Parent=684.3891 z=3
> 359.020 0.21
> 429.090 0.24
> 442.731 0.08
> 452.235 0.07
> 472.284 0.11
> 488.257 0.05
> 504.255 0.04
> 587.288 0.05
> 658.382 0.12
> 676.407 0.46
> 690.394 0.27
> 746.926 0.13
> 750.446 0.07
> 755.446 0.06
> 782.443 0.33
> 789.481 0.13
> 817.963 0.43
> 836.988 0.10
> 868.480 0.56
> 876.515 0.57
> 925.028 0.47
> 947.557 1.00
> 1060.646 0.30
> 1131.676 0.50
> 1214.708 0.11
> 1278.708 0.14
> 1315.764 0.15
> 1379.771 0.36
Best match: TTLTAALTM(ox)ALASIGSSVAKK - very high
Mods: oxidation on M9
Error: +5.4 ppm
Intensity explained: 86%
Bond coverage: 13 of 20
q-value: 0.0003
Order not shown by the fragments: G15-K21
Annotated peaks:
ion	m/z
y(7)-H2O+	658.38
y(7)+	676.41
y(14)++	690.39
y(15)++	746.93
y(16)-CH4SO++	750.45
y(16)++	782.44
y(8)+	789.48
y(17)++	817.96
y(18)++	868.48
y(9)+	876.52
y(19)++	925.03
y(10)+	947.56
y(11)+	1060.65
y(12)+	1131.68
y(13)-CH4SO+	1214.71
y(13)+	1278.71
y(14)-CH4SO+	1315.76
y(14)+	1379.77

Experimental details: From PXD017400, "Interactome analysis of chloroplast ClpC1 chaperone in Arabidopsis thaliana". The sample material stems from Arabidopsis thaliana. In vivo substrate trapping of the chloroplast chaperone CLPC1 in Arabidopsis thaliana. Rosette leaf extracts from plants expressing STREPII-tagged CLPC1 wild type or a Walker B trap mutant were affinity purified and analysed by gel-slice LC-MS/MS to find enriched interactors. The enzyme used for digestion was trypsin. These spectra were measured on Q Exactive.